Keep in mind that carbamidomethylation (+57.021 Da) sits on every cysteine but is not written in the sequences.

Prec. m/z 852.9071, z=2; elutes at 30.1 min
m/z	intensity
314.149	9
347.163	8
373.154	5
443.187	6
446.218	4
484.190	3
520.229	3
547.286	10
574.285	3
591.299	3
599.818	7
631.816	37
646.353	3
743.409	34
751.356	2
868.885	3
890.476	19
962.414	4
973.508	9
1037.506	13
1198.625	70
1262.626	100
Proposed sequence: ANQEPQM[+15.9949]FPVTVGDR 0.99
Modified residues: oxidation on M7
Molecular formula: C72H113N21O25S
Precursor error: +3.5 ppm
Bonds covered: 8 of 14
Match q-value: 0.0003
Order not shown by the fragments: A1-Q3, P5-Q6, T11-V12, G13-R15
Explained peaks: y_3+ +GDR = 347.163, y_5+ +TV = 547.286, y_6+ +V = 646.353, y_7+ +P = 743.409, y_8+ +F = 890.476, y_9+ +M[+15.9949] = 1037.506, y_11+ +PQ = 1262.626, y_11++ = 631.816, b_3+ +ANQ = 314.149, b_4+ +E = 443.187, b_8+ = 962.414, y_9-CH4SO+ = 973.508, y_10-H2O++ = 574.285, y_11-CH4SO+ = 1198.625, y_11-CH4SO++ = 599.818, y_13-H2O++ = 751.356, int PQM[+15.9949] = 373.154

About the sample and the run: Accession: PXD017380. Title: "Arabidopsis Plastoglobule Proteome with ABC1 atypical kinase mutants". Source organism: Arabidopsis thaliana. Conditions of this sample: strain: Col-0; time: 2.5 weeks growth; medium: soil, 16 hour photoperiod. Digested with trypsin. Which instrument? Q Exactive.